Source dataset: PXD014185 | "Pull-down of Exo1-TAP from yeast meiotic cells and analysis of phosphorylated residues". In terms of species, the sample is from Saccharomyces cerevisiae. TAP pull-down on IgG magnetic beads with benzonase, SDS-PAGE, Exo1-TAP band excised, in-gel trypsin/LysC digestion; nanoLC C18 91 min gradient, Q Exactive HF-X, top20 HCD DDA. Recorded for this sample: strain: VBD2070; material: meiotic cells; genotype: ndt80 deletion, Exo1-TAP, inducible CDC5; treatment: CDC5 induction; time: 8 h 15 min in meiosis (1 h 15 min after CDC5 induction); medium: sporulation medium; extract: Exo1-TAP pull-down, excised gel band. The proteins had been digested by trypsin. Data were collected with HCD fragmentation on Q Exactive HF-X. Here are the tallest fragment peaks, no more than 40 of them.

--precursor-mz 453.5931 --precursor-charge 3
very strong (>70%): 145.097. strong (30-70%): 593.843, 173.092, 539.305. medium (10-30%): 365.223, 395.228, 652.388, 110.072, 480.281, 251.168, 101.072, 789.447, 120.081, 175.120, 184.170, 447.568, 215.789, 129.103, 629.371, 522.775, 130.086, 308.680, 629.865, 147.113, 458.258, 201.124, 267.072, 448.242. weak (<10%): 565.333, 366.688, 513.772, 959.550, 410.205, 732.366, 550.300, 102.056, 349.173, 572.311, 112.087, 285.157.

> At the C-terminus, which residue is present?
Arginine, i.e. R.

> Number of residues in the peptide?
13 residues in total.

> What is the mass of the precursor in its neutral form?
Mass (neutral) 1357.757 Da, computed as (m/z − 1.00728) × 3.

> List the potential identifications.
TAGGIGLHIHNIR
Certainty: 0.99

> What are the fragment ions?
110.072 -> imm(H) | 112.087 -> imm(R-NH3) | 145.097 -> a2 | 173.092 -> b2 | 175.120 -> y1 | 285.157 -> int GGIG | 395.228 -> y6^2+ | 480.281 -> y8^2+ | 539.305 -> y4 | 565.333 -> y10^2+ | 593.843 -> y11^2+ | 652.388 -> y5 | 789.447 -> y6 | 959.550 -> y8

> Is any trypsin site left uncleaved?
No.